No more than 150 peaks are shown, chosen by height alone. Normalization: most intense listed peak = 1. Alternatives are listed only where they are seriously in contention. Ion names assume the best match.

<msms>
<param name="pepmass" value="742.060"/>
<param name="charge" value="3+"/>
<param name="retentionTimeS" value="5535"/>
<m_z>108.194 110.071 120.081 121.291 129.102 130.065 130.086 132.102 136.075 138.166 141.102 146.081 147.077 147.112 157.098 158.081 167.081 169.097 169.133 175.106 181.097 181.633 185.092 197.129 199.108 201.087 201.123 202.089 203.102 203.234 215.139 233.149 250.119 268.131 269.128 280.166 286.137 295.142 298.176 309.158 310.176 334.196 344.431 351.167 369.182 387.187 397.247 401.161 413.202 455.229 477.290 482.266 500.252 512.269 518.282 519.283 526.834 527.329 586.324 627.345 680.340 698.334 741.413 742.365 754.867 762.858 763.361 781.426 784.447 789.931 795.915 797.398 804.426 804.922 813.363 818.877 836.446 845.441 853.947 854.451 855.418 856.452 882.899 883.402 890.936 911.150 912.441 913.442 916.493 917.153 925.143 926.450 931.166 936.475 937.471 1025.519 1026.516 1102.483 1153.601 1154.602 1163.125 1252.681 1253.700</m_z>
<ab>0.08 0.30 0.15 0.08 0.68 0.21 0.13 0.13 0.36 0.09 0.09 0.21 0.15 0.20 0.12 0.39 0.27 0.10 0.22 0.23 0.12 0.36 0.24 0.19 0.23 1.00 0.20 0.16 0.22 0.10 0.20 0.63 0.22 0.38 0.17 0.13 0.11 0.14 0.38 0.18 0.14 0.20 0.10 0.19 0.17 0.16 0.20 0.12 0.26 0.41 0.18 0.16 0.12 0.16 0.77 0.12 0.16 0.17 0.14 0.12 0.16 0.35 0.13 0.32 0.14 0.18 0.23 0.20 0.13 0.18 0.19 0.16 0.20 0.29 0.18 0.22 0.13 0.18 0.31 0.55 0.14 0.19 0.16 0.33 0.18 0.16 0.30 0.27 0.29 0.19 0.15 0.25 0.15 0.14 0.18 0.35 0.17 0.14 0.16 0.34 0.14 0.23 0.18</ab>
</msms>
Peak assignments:
518.282,y5
233.149,y2
854.451,b17++ M+1
455.229,int(PAGTQ)
298.176,b3
1025.519,b10
698.334,b7
853.947,b17++
912.441,b9
913.442,b9 M+1
413.202,int(PTVD)
1252.681,b12
169.133,a2
334.196,y3
215.139,y2-H2O
397.247,b4
197.129,b2
845.441,b17-NH3++
937.471,b19-NH3++
789.931,b16++
1026.516,b10 M+1
387.187,int(PSTT)
1153.601,b11
797.398,b8
512.269,b5
280.166,b3-H2O
132.102,y1
519.283,y5 M+1
Best candidate: VPTVDGEVDLKVPAGTQPSTTL (near certain)
Formula: C97H162N24O35
Calculated mass: 2223.1634 Da
Matched intensity: 33%
Cleavages seen: 15 of 21
Neutral mass: 2223.158 Da

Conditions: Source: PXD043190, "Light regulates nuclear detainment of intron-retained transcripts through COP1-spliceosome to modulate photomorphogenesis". The sample was obtained from Arabidopsis thaliana. Conditions of this sample: genotype: DCS3 overexpression (HA tag); treatment: immunoprecipitation bait DCS3 (HA tag). The proteins were cleaved with trypsin. The instrument in this experiment was Orbitrap Fusion; ions were fragmented by HCD.